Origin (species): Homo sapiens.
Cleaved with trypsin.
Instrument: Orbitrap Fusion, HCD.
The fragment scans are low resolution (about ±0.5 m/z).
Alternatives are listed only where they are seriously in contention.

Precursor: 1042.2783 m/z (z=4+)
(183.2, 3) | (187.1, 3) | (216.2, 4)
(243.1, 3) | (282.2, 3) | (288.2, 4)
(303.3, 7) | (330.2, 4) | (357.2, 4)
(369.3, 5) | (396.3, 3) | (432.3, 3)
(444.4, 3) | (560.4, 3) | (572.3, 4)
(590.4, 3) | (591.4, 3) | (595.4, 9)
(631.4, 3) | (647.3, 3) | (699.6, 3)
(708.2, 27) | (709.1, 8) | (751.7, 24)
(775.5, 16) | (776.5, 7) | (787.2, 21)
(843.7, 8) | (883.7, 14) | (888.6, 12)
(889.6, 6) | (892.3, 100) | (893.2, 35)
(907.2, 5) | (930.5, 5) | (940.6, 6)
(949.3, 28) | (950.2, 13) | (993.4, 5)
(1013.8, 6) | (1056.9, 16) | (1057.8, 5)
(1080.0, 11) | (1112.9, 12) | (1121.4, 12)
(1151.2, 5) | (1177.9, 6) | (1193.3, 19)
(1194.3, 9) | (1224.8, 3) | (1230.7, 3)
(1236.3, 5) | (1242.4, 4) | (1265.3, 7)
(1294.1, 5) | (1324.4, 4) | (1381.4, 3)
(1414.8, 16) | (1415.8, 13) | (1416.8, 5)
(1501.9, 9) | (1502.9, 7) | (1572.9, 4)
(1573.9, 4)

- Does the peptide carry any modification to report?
  No, none to report.

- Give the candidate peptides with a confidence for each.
  ADTSSQGALVFLSKDYEIESQNPLASPTNTLLGSAKEQR - 0.99

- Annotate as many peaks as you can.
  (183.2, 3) none | (187.1, 3) b2 | (216.2, 4) none
(243.1, 3) none | (282.2, 3) none | (288.2, 4) b3
(303.3, 7) y2 | (330.2, 4) none | (357.2, 4) b4-H2O
(369.3, 5) none | (396.3, 3) none | (432.3, 3) y3
(444.4, 3) none | (560.4, 3) y4 | (572.3, 4) b6-H2O
(590.4, 3) b6 | (591.4, 3) none | (595.4, 9) none
(631.4, 3) y5 | (647.3, 3) b7 | (699.6, 3) none
(708.2, 27) y13^2 | (709.1, 8) none | (751.7, 24) y14^2
(775.5, 16) y7 | (776.5, 7) y7 iso1 | (787.2, 21) y15^2
(843.7, 8) y16^2 | (883.7, 14) none | (888.6, 12) y8
(889.6, 6) y8 iso1 | (892.3, 100) y17^2 | (893.2, 35) none
(907.2, 5) none | (930.5, 5) b10 | (940.6, 6) none
(949.3, 28) y18^2 | (950.2, 13) none | (993.4, 5) none
(1013.8, 6) none | (1056.9, 16) y20^2 | (1057.8, 5) none
(1080.0, 11) y29^3 | (1112.9, 12) y30^3 or y21-NH3^2 | (1121.4, 12) y21^2
(1151.2, 5) none | (1177.9, 6) y22^2 | (1193.3, 19) none
(1194.3, 9) none | (1224.8, 3) none | (1230.7, 3) none
(1236.3, 5) none | (1242.4, 4) y23^2 | (1265.3, 7) none
(1294.1, 5) none | (1324.4, 4) none | (1381.4, 3) y25^2
(1414.8, 16) y13 | (1415.8, 13) y13 iso1 | (1416.8, 5) none
(1501.9, 9) y14 | (1502.9, 7) none | (1572.9, 4) y15
(1573.9, 4) y15 iso1